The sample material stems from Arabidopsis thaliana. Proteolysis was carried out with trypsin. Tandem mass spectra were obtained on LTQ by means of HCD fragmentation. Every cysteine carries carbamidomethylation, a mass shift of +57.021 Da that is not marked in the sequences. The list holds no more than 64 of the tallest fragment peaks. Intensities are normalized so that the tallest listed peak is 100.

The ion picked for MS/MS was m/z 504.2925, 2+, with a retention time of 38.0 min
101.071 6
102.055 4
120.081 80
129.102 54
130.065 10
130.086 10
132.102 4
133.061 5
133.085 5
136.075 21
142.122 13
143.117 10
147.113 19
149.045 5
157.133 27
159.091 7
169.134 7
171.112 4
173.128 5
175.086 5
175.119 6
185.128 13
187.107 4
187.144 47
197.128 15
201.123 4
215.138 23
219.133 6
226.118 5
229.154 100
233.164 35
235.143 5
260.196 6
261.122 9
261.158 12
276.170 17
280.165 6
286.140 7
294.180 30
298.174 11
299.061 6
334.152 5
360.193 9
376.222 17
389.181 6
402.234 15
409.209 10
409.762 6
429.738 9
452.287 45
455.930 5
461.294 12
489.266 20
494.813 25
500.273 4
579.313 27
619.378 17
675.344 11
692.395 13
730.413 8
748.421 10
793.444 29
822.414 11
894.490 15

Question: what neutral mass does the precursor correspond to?
With 1.00728 as the proton mass, (m/z − 1.00728) × 2 = 1006.570 Da.

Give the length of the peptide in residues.
It has 9 residues.

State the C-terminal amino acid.
Lysine, i.e. K.

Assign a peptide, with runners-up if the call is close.
ITTIGIDFK
Confidence: 99%

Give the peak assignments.
F immonium 120.081 | y1-H2O 129.102 | y1-NH3 130.086 | y1 147.113 | a2 187.144 | b2-H2O 197.128 | b2 215.138 | y2-H2O 276.170 | int. GID 286.140 | y2 294.180 | b3-H2O 298.174 | y3 409.209 | y5 579.313 | y6 692.395 | y7 793.444 | y8 894.490

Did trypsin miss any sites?
No site was missed.